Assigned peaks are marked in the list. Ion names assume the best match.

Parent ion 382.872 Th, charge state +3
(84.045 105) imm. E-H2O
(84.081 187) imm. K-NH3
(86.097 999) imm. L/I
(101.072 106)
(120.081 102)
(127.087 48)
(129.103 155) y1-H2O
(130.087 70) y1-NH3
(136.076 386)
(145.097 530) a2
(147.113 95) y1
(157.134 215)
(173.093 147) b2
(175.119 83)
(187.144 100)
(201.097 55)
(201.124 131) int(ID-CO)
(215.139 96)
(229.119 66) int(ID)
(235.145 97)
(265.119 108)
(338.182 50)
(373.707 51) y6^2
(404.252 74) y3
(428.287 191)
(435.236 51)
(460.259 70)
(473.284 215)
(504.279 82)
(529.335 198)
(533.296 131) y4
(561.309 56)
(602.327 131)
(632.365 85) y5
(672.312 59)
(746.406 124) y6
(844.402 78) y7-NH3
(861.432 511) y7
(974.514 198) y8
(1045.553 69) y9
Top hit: TAIDNVEKEK (prob. 99%)
Calculated mass: 1145.5928 Da
Intensity explained: 60%
Cleavages seen: 8 of 9
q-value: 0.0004
Precursor neutral mass: 1145.594 Da

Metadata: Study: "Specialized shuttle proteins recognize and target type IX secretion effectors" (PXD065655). The biological material was derived from Flavobacterium johnsoniae. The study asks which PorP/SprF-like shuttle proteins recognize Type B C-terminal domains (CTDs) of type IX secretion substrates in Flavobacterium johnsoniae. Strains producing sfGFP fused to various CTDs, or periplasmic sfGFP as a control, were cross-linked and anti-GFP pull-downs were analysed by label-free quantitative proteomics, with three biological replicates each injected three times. Sample conditions: strain: CJ1827 (streptomycin-resistant derivative of ATCC 17061); material: cell lysate; medium: Casitone Yeast Extract (CYE); extract: anti-GFP co-immunoprecipitation after DSSO cross-linking. Cleavage enzyme: trypsin. Acquired on Q Exactive Plus. Fragments with a clear isotope pattern were recalculated as singly charged ions.